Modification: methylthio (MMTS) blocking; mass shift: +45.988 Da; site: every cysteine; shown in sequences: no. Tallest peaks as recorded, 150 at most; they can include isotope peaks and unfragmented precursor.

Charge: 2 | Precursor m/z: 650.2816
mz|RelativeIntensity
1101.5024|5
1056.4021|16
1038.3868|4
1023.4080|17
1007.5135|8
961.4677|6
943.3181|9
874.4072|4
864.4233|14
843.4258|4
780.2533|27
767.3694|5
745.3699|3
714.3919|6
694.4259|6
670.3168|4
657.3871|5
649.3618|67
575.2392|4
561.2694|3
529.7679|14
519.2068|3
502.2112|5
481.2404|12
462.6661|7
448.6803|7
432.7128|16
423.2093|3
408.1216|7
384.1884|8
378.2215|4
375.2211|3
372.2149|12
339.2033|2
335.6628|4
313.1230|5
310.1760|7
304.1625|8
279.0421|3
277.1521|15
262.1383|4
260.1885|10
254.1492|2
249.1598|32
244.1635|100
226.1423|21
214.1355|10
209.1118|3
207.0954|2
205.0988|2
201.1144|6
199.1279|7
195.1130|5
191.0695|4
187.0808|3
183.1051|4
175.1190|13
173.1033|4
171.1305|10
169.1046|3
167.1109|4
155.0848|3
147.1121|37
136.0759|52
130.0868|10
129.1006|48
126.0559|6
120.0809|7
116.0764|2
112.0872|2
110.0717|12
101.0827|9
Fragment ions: 147.1121 = y1 +K; 244.1635 = y2 +P; 745.3699 = y6; 874.4072 = y7 +E; 1023.4080 = y8 +C; 277.1521 = b2 +LY; 1056.4021 = b8; 129.1006 = y1-H2O; 130.0868 = y1-NH3; 1038.3868 = b8-H2O; 249.1598 = a2; 502.2112 = int. EEKD; 136.0759 = imm. Y
Best hit: LYCEEEKDPK [very strong]
Molecular formula: C55H86N12O20S2; Bond coverage: 5 of 9; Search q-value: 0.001; Protein match: Isoleucine--tRNA ligase, mitochondrial (IARS2, Q5ZKA2); Taxon: Gallus gallus; Order taken from the database: L1-Y2, E5-D8

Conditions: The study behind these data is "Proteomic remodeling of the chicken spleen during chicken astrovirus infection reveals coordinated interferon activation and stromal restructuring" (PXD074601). Taxon: Gallus gallus. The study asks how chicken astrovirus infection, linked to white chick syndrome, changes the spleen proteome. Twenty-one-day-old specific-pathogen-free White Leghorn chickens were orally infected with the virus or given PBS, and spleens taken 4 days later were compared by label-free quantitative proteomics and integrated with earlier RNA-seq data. Recorded for this sample: strain: specific-pathogen-free White Leghorn; material: spleen; time: 4 days post-infection. Digestion enzyme: trypsin. The data come from Q Exactive.